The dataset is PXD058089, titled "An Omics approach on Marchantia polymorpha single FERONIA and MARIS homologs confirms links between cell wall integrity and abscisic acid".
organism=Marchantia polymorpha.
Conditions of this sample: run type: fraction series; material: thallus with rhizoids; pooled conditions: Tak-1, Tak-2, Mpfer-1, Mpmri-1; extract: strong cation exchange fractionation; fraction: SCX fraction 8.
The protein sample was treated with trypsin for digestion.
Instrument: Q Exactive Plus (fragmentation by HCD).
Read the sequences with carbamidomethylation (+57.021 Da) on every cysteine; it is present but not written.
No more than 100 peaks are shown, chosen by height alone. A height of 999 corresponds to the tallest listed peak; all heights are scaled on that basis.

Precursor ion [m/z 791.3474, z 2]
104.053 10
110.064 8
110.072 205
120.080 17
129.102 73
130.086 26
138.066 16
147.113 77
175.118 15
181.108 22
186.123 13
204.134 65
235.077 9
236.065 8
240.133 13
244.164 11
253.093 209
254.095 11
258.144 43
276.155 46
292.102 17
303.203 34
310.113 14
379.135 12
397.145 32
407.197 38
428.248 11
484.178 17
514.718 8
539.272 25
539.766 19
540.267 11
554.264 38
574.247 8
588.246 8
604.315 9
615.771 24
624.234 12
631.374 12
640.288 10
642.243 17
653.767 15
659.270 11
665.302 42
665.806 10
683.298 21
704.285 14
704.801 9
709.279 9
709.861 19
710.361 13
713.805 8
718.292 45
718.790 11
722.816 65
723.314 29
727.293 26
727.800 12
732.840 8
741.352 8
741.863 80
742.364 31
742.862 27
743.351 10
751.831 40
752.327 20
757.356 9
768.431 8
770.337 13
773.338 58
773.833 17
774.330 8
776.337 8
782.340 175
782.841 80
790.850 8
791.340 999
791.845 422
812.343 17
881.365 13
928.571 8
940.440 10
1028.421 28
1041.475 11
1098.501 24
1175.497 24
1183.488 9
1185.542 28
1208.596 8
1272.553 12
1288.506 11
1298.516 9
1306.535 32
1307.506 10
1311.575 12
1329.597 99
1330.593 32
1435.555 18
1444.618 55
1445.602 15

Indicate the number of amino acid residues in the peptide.
It has 14 residues.

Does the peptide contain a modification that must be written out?
Nope.

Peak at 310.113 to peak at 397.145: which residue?
They sit 87.032 apart, and that matches serine (S) (residue mass 87.032).

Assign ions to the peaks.
m/z 147.113: y1
m/z 276.155: y2
m/z 407.197: y3
m/z 554.264: y4
m/z 683.298: y5
m/z 812.343: y6
m/z 940.440: y7
m/z 1041.475: y8
m/z 1098.501: y9
m/z 1185.542: y10
m/z 1272.553: y11
m/z 1329.597: y12
m/z 665.302: y12^2+
m/z 1444.618: y13
m/z 722.816: y13^2+
m/z 253.093: b2
m/z 310.113: b3
m/z 397.145: b4
m/z 484.178: b5
m/z 642.243: b7
m/z 770.337: b8
m/z 1028.421: b10
m/z 514.718: b10^2+
m/z 1175.497: b11
m/z 588.246: b11^2+
m/z 1306.535: b12
m/z 653.767: b12^2+
m/z 1435.555: b13
m/z 718.292: b13^2+
m/z 129.102: y1-H2O
m/z 130.086: y1-NH3
m/z 258.144: y2-H2O
m/z 1311.575: y12-H2O
m/z 713.805: y13-H2O^2+
m/z 292.102: b3-H2O
m/z 379.135: b4-H2O
m/z 624.234: b7-H2O
m/z 881.365: b9-H2O
m/z 1288.506: b12-H2O
m/z 709.279: b13-H2O^2+
m/z 782.340: parent-H2O^2+
m/z 791.340: parent^2+
m/z 104.053: immonium M
m/z 110.072: immonium H
m/z 120.080: immonium F
m/z 254.095: b2 isotope
m/z 665.806: y12^2+ isotope
m/z 718.790: b13^2+ isotope
m/z 723.314: y13^2+ isotope
m/z 782.841: parent-H2O^2+ isotope
m/z 791.845: parent^2+ isotope
m/z 1330.593: y12 isotope

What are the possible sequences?
* HDGSSGTKEEFMEK (firm)

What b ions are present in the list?
b2, b3, b4, b5, b7, b8, b10, b11, b12 and b13.

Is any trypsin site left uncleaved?
1 missed, following K8.

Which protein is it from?
4-hydroxy-3-methylbut-2-enyl diphosphate reductase (AXG93_4874s1370, A0A176WHG2), residues 290 to 303.